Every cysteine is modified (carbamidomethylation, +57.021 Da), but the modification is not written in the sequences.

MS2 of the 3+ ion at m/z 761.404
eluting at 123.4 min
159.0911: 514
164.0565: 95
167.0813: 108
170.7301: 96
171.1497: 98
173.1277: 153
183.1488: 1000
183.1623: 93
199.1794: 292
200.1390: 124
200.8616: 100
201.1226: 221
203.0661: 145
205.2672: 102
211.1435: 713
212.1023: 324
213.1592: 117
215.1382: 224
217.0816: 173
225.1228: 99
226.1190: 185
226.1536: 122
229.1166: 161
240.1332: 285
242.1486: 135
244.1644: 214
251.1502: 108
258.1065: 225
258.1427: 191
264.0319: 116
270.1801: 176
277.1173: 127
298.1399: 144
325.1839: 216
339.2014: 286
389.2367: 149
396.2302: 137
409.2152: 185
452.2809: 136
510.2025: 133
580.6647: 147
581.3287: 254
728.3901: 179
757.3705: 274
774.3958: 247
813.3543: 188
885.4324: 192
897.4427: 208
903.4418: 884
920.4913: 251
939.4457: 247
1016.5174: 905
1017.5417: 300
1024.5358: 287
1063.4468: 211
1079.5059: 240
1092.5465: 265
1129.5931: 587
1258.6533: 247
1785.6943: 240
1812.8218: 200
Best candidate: LPLQEWEKELLEQQELEK
Assignment confidence: 0.99
PTMs: none | Molecular formula: C103H164N24O34 | Backbone bonds with an ion: 9 of 17 | Source protein: Androglobin (MEDL_27869, A0A8S3S486) | Species: Mytilus edulis | Observed mass: 2281.190 Da
Assignments: y3 +LEK = 389.2367 | y6 +QQE = 774.3958 | y7 +E = 903.4418 | y8 +L = 1016.5174 | y9 +L = 1129.5931 | y10 +E = 1258.6533 | b2 +LP = 211.1435 | b4 +LQ = 452.2809 | b5 +E = 581.3287 | b8 +WEK = 1024.5358 | y2-H2O = 258.1427 | y6-NH3 = 757.3705 | y7-H2O = 885.4324 | a2 = 183.1488 | LQ internal = 242.1486 | QE internal = 258.1065 | PLQ internal = 339.2014 | imm. W = 159.0911

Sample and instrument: Sample: Mytilus edulis. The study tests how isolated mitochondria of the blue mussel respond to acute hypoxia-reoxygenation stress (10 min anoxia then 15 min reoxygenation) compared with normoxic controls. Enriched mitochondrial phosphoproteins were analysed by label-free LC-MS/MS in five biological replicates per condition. Conditions of this sample: material: digestive gland mitochondria; extract: phosphoprotein enrichment; treatment: normoxic control. Enzyme: trypsin. Note that the instrument was Q Exactive.